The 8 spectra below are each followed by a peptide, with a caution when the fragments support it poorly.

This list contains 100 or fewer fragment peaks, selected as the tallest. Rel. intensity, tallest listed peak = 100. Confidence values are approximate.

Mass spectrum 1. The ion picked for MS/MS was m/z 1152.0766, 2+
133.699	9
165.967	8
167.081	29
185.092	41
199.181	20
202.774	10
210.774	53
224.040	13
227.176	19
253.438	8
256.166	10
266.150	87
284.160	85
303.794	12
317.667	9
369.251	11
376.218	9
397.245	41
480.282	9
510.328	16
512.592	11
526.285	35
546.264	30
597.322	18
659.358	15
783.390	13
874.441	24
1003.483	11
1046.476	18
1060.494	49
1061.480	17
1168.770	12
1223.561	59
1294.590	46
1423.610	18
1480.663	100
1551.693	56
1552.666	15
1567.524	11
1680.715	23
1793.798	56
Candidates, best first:
  LIPSVLEAGEAYGETNIGNGE[+14.0157]R [80%]
  LIPSVLEAGEAYGETNIGNGER[+14.0157] [5%]
Positional isomers that this scan does not fully resolve.
Protein's organism: Bacillus subtilis | Neutral mass: 2302.139 Da
Interpreted peaks under the best match: 546.26 y5, 659.36 y6 +I, 874.44 y8 +TN, 1003.48 y9 +E, 1060.49 y10 +G, 1223.56 y11 +Y, 1294.59 y12 +A, 1480.66 y14 +GE, 1551.69 y15 +A, 1680.72 y16 +E, 1793.80 y17 +L, 227.18 b2 +LI, 510.33 b5 +PSV, 199.18 a2, 167.08 internal PS-H2O, 185.09 internal PS, 266.15 internal PSV-H2O, 284.16 internal PSV, 397.25 internal IPSV, 526.29 internal PSVLE, 597.32 internal PSVLEA

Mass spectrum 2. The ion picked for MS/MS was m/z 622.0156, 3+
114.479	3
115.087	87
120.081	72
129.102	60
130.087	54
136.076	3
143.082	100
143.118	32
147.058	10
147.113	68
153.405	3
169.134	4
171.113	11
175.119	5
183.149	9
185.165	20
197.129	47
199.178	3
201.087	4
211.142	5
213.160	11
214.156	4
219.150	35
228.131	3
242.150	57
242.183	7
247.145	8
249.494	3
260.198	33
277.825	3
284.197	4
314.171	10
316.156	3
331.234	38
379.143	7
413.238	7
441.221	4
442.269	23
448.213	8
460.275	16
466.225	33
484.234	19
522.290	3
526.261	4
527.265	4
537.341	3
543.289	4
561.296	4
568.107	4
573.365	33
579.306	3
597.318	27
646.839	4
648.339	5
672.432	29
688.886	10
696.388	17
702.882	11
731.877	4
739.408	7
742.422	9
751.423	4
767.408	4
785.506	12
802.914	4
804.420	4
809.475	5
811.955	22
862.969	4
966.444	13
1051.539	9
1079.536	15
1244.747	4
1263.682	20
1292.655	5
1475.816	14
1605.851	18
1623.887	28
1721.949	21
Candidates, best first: unknown
Neutral mass: 1863.025 Da

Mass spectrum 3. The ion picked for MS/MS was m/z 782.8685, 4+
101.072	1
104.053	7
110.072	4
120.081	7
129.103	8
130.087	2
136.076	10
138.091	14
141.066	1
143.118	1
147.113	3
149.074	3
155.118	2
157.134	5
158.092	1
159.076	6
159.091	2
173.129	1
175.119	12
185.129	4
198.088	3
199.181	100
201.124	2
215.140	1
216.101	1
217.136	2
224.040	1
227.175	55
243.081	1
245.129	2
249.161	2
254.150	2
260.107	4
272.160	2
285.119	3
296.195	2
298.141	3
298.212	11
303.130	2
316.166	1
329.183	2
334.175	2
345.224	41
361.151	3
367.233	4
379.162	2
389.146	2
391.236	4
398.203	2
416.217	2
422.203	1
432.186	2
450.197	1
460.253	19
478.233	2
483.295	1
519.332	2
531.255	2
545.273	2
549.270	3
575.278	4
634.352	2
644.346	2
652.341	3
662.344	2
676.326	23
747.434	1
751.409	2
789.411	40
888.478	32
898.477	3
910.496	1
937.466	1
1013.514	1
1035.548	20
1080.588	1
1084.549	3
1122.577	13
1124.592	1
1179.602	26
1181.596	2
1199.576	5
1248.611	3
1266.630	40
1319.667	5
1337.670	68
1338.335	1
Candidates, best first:
  MQEASN[+0.9840]GKDTMTGHWEIMGLYIDKPFK [85%]
Precursor error: -0.1 ppm | Matched intensity: 10% | Protein's organism: Bacillus subtilis | Neutral mass: 3127.445 Da
Interpreted peaks: 147.11 y1 +K, 391.24 y3 +PF, 519.33 y4 +K, 634.35 y5 +D, 747.43 y6 +I, 910.50 y7 +Y, 1080.59 y9 +GL, 260.11 b2 +MQ, 389.15 b3 +E, 129.10 y1-H2O, 130.09 y1-NH3, 243.08 b2-NH3, 361.15 a3, 101.07 imm(Q), 104.05 imm(M), 110.07 imm(H), 120.08 imm(F), 136.08 imm(Y), 159.09 imm(W)

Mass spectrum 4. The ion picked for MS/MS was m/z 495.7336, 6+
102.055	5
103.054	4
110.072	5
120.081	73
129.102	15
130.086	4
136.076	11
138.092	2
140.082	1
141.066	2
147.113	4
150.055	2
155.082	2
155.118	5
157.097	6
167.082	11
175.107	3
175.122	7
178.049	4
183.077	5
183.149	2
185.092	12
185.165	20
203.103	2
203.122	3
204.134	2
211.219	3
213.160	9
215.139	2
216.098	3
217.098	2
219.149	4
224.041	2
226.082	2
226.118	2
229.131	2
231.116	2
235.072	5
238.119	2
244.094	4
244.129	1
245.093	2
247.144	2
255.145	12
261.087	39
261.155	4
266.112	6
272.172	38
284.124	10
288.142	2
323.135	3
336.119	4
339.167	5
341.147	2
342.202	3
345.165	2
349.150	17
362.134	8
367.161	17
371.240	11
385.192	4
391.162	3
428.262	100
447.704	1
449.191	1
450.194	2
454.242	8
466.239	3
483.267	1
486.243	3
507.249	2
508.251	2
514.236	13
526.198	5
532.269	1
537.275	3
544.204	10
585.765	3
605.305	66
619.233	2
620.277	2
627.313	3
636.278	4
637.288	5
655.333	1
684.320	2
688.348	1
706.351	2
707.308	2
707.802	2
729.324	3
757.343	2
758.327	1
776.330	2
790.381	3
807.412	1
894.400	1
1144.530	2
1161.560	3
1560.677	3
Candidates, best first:
  NRNEIYKNEFVFNEFEHHETENK isolated at M+2 [95%]
Matched intensity: 24% | Protein's organism: Bacillus subtilis | Neutral mass: 2968.358 Da (M+2 peak)
Interpreted peaks: 147.11 y1 +K, 261.16 y2 +N, 620.28 y5 +ETE, 757.34 y6 +H, 894.40 y7 +H, 447.70 y7++, 585.77 y9++ +FE, 707.31 y11++ +NE, 1560.68 y12 +F, 385.19 b3 +NRN, 514.24 b4 +E, 627.31 b5 +I, 790.38 b6 +Y, 1161.56 b9 +KNE, 129.10 y1-H2O, 130.09 y1-NH3, 244.13 y2-NH3, 508.25 b8-NH3++, 1144.53 b9-NH3, 486.24 a4, 391.16 internal NEF, 102.06 imm(E), 110.07 imm(H), 120.08 imm(F), 136.08 imm(Y)

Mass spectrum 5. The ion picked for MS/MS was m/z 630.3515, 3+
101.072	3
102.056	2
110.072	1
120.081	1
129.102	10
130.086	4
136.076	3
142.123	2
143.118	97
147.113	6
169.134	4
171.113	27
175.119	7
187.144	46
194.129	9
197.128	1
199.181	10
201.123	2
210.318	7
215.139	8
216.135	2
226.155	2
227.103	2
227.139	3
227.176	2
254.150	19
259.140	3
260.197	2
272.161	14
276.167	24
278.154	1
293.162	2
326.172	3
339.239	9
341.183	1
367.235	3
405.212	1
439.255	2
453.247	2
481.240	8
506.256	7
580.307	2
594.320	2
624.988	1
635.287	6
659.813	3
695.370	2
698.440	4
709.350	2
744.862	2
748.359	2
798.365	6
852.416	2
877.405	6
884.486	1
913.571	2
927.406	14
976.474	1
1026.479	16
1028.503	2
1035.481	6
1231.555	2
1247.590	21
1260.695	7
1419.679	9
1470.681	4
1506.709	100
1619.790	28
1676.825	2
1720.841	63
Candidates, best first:
  REGYELQ[+0.9840]VSKPEVIIK [90%]
Precursor error: +1.1 ppm | Matched intensity: 13% | Protein's organism: Bacillus subtilis | Neutral mass: 1888.033 Da
Interpreted peaks: 147.11 y1 +K, 260.20 y2 +I, 187.14 y3++ +I, 698.44 y6 +PEV, 913.57 y8 +SK, 748.36 b6, 877.41 b7 +Q[+0.9840], 976.47 b8 +V, 709.35 b12++, 129.10 y1-H2O, 130.09 y1-NH3, 102.06 imm(E), 136.08 imm(Y)

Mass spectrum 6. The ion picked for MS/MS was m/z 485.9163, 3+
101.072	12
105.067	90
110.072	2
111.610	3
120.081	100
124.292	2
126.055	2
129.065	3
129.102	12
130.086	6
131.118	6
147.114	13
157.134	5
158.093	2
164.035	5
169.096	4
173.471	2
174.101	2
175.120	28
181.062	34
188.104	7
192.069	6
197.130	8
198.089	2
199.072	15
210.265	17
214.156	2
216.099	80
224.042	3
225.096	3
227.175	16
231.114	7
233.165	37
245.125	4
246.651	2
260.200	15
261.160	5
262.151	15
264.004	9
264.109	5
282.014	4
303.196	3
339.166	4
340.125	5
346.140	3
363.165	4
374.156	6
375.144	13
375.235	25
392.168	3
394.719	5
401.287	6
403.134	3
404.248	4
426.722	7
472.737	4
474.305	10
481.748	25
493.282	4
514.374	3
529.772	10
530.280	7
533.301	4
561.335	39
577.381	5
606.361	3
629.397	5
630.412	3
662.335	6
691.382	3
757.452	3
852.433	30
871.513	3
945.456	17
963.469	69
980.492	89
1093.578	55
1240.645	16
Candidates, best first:
  SQFLQN[-17.0265]GHSVLSR [70%]
Neutral mass: 1454.727 Da
Interpreted peaks: 175.12 y1 +R, 262.15 y2 +S, 375.24 y3 +L, 474.31 y4 +V, 561.34 y5 +S, 852.43 y8 +N[-17.0265]GH, 426.72 y8++, 980.49 y9 +Q, 1093.58 y10 +L, 1240.65 y11 +F, 216.10 b2 +SQ, 363.17 b3 +F, 158.09 y1-NH3, 245.13 y2-NH3, 963.47 y9-NH3, 481.75 y9-H2O++, 198.09 b2-H2O, 199.07 b2-NH3, 346.14 b3-NH3, 188.10 a2, 225.10 internal HS, 233.17 internal FL-CO, 261.16 internal FL, 339.17 internal LQN[-17.0265], 101.07 imm(Q), 110.07 imm(H), 120.08 imm(F)

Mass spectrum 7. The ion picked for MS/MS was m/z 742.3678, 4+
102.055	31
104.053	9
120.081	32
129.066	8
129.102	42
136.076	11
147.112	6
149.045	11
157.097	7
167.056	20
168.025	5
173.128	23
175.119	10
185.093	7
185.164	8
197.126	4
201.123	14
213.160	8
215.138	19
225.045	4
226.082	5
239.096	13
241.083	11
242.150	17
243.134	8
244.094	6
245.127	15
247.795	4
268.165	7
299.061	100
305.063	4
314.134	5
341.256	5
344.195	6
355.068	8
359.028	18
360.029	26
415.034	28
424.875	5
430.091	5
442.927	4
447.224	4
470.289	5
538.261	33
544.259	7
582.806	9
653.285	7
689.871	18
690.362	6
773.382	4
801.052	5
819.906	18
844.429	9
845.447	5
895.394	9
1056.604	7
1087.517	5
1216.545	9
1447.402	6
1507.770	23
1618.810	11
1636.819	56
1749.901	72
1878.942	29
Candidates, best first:
  KVLEMDGANEELEETILRIEDEFSR isolated at M+1 [99%]
Matched intensity: 43% | Protein's organism: Bacillus subtilis | Neutral mass: 2965.442 Da (M+1 peak)
Interpreted peaks: 175.12 y1 +R, 538.26 y4 +EFS, 653.29 y5 +D, 582.81 y9++, 689.87 y11++ +TI, 1507.77 y12 +E, 1636.82 y13 +E, 1749.90 y14 +L, 1878.94 y15 +E, 341.26 b3 +KVL, 470.29 b4 +E, 773.38 b7 +MDG, 844.43 b8 +A, 1087.52 b10 +NE, 544.26 b10++, 1216.55 b11 +E, 245.13 y2-NH3, 1618.81 y13-H2O, 244.09 internal DGA, 102.06 imm(E), 104.05 imm(M), 120.08 imm(F)

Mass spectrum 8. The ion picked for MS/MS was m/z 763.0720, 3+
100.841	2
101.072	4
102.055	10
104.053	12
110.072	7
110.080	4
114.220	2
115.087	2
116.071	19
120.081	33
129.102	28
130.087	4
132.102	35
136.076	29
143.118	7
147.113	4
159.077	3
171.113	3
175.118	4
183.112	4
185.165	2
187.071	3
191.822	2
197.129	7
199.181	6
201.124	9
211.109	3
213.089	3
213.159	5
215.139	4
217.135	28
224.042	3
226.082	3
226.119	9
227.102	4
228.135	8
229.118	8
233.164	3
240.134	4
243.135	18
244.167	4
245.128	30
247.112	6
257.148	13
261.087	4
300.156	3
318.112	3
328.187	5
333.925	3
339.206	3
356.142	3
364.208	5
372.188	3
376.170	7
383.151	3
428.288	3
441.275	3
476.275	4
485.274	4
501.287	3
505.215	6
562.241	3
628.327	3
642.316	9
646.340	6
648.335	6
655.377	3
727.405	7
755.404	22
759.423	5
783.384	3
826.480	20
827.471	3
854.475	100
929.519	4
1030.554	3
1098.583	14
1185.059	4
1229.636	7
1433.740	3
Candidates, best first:
  ELRDQLVPFMEGLLNKEE[+14.0157]I [70%]
  ELRDQLVPFMEGLLNKE[+14.0157]EI [20%]
Positional isomers that this scan does not fully resolve.
Neutral mass: 2286.194 Da
Interpreted peaks under the best match: 132.10 y1 +I, 646.34 y5, 759.42 y6 +L, 929.52 y8 +GL, 1433.74 y12, 243.14 b2 +EL, 642.32 b5 +RDQ, 755.40 b6 +L, 854.48 b7 +V, 476.28 b8++ +P, 1098.58 b9 +F, 1229.64 b10 +M, 257.15 y2-H2O, 628.33 y5-H2O, 102.06 a1, 215.14 a2, 826.48 a7, 143.12 internal GL-CO, 159.08 internal EG-CO, 171.11 internal GL, 185.17 internal LV-CO, 187.07 internal EG, 197.13 internal VP, 213.16 internal LV, 217.14 internal PF-CO, 228.14 internal LN, 245.13 internal PF, 300.16 internal EGL, 318.11 internal MEG, 372.19 internal NKE, 376.17 internal PFM, 485.27 internal LNKE, 505.22 internal PFME, 101.07 imm(Q), 104.05 imm(M), 120.08 imm(F)

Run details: The sample under study is from Bacillus subtilis subsp. subtilis str. 168. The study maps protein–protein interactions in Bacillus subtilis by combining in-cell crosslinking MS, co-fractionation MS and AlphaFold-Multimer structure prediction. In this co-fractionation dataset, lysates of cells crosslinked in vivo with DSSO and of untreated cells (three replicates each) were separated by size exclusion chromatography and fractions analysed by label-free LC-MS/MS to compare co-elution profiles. Protein cleavage by trypsin. The instrument in this experiment was Q Exactive.